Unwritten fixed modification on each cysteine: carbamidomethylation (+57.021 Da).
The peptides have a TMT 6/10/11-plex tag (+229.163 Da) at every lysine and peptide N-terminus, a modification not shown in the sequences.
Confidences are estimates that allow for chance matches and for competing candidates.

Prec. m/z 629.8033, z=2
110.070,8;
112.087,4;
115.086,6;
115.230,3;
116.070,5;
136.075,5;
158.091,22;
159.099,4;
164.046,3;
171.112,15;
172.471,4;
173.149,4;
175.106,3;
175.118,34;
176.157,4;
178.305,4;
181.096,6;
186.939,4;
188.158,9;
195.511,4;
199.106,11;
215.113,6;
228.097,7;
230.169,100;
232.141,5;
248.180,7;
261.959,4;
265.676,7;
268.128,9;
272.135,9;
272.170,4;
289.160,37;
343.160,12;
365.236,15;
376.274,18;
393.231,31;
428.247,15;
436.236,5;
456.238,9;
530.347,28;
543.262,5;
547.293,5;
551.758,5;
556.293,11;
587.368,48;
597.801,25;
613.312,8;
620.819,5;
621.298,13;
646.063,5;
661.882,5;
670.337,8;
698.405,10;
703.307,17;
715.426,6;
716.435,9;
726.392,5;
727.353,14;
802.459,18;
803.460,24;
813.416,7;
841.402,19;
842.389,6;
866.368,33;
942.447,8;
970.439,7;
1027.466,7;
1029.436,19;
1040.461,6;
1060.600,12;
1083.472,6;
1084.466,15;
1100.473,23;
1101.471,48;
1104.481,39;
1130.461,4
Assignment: YYGGGNEGGR [0.99]
Modified residues: only the fixed ones | Formula: C51[13C]4H80N15[15N]O18 | Calculated mass: 1257.5941 Da | Precursor mass error: -1.6 ppm | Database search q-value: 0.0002 | Source protein: Heterogeneous nuclear ribonucleoprotein L (Hnrnpl, Q8R081) | Stretches of unproven order: none
Peaks accounted for:
- intact tag, 230.169
- y3+, 289.160
- y1+, 175.118
- y9+, 866.368
- b1+, 393.231
- y1-NH3+, 158.091
- b6+, 841.402
- y8+, 703.307
- a1+, 365.236
- b5+, 727.353
- b2+, 556.293
- y3-NH3+, 272.135
- a7+, 942.447
- b4+, 670.337
- b3+, 613.312
- b8+, 1027.466
- b7+, 970.439
- y2-NH3+, 215.113
- y2+, 232.141
- imm. Y, 136.075
- imm. R-NH3, 112.087

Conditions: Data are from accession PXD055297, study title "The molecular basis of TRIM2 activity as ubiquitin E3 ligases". The study's record names Homo sapiens and Mus musculus. The sample: method: TMT isobaric labelling, high pH reversed-phase fractionation, nanoLC-MS/MS DDA; fraction: fraction 7. Proteins were cut into peptides with trypsin. The fragmentation method was HCD.